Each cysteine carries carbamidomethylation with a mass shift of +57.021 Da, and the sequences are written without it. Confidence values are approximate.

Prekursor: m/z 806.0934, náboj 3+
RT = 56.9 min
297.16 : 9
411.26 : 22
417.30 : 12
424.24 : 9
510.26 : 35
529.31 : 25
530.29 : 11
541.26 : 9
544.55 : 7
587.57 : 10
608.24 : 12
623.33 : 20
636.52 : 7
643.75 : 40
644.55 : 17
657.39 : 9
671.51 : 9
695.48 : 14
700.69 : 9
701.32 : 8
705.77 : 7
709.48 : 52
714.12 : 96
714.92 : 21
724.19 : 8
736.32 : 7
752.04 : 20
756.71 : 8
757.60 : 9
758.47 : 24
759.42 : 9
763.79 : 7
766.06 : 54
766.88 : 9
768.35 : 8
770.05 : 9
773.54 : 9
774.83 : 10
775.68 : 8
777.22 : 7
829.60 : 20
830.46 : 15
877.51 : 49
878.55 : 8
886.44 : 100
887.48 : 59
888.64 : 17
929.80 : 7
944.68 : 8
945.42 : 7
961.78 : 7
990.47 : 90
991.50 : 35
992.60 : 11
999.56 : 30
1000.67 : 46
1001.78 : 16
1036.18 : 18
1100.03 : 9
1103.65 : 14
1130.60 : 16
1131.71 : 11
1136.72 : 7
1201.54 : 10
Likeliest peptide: PSEVQHQALPQAMLGADILAQAK
Estimated confidence: 0.99
PTMs: none; Formula: C105H174N30O33S; Theoretical neutral mass: 2415.2580 Da; Error: +0.1 ppm; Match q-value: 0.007; Species: Trypanosoma cruzi; Measured neutral mass: 2415.258 Da; Peptide ends: one end was not made by the enzyme; Residues whose order the peaks leave open: P1-Q5, H6-A8, D17-I18, A22-K23
Assigned peaks:
297.16 : 9 = n/a
411.26 : 22 = n/a
417.30 : 12 = y4
424.24 : 9 = n/a
510.26 : 35 = n/a
529.31 : 25 = n/a
530.29 : 11 = y5
541.26 : 9 = b5
544.55 : 7 = b10++
587.57 : 10 = n/a
608.24 : 12 = b11++
623.33 : 20 = n/a
636.52 : 7 = n/a
643.75 : 40 = b12++
644.55 : 17 = n/a
657.39 : 9 = n/a
671.51 : 9 = n/a
695.48 : 14 = n/a
700.69 : 9 = n/a
701.32 : 8 = n/a
705.77 : 7 = n/a
709.48 : 52 = b13++
714.12 : 96 = y14++
714.92 : 21 = n/a
724.19 : 8 = n/a
736.32 : 7 = n/a
752.04 : 20 = n/a
756.71 : 8 = n/a
757.60 : 9 = n/a
758.47 : 24 = y7
759.42 : 9 = y7 isotope
763.79 : 7 = n/a
766.06 : 54 = b14++
766.88 : 9 = n/a
768.35 : 8 = n/a
770.05 : 9 = n/a
773.54 : 9 = n/a
774.83 : 10 = n/a
775.68 : 8 = n/a
777.22 : 7 = n/a
829.60 : 20 = y8
830.46 : 15 = n/a
877.51 : 49 = b8
878.55 : 8 = n/a
886.44 : 100 = y9
887.48 : 59 = n/a
888.64 : 17 = n/a
929.80 : 7 = n/a
944.68 : 8 = n/a
945.42 : 7 = n/a
961.78 : 7 = n/a
990.47 : 90 = b9
991.50 : 35 = b9 isotope
992.60 : 11 = n/a
999.56 : 30 = y10
1000.67 : 46 = b19++
1001.78 : 16 = n/a
1036.18 : 18 = b20++
1100.03 : 9 = b21++
1103.65 : 14 = n/a
1130.60 : 16 = y11
1131.71 : 11 = y11 isotope
1136.72 : 7 = n/a
1201.54 : 10 = y12

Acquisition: Source species: Trypanosoma cruzi Dm28c. Sample details: strain: Dm28c; treatment: pull-down bait TcSub2. Digestion of the proteins employed trypsin. The mass spectrometer was LTQ Orbitrap XL ETD. The fragment scans are low resolution (about ±0.5 m/z).